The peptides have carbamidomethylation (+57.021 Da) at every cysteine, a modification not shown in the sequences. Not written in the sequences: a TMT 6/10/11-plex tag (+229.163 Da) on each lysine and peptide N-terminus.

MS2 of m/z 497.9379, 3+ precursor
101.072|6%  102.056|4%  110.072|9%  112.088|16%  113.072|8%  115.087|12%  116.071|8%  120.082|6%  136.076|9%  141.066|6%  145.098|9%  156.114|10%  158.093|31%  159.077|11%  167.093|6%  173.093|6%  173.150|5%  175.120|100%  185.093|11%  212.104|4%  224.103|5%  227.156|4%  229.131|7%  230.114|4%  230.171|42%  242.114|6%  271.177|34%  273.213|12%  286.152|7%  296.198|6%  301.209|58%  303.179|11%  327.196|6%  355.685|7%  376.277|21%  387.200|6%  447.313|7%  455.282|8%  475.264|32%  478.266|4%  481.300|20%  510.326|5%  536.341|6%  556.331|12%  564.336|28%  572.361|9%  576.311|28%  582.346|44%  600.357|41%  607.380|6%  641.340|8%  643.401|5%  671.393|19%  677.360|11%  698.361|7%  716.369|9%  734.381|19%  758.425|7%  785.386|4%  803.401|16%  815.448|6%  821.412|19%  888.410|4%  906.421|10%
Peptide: APTTASGTTATGAR [99%]
Modified residues: only the fixed ones
Formula: C58[13C]4H107N18[15N]O23
Error: +1.8 ppm
Backbone bonds with an ion: 9 of 13
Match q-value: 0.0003
Order taken from the database: P2-T4, A10-T11, G12-A13
Peak assignments: 112.088 (immonium R-NH3); 141.066 (AS-H2O internal); 145.098 (TA-CO internal); 158.093 (y1-NH3+); 159.077 (AS internal); 173.093 (TA internal); 175.120 (y1+); 212.104 (ATG-H2O internal); 229.131 (y2-NH3+); 230.114 (ATG internal); 230.171 (cleaved tag); 273.213 (a1+); 286.152 (y3-NH3+); 301.209 (b1+); 303.179 (y3+); 387.200 (y4-NH3+); 475.264 (y5+); 481.300 (b3-H2O+); 572.361 (a4+); 576.311 (y6+); 582.346 (b4-H2O+); 600.357 (b4+); 643.401 (a5+); 671.393 (b5+); 677.360 (y7+); 716.369 (y8-H2O+); 734.381 (y8+); 758.425 (b6+); 803.401 (y9-H2O+); 815.448 (b7+); 821.412 (y9+)

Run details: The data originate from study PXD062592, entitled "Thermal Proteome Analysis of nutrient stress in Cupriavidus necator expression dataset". Source organism: Cupriavidus necator H16. Recorded for this sample: strain: H16; material: cells. Cleavage enzyme: trypsin. The experiment used Q Exactive as its mass spectrometer. Peaks come from MaxQuant's processed lists, in which most multiply charged fragments are given as 1+.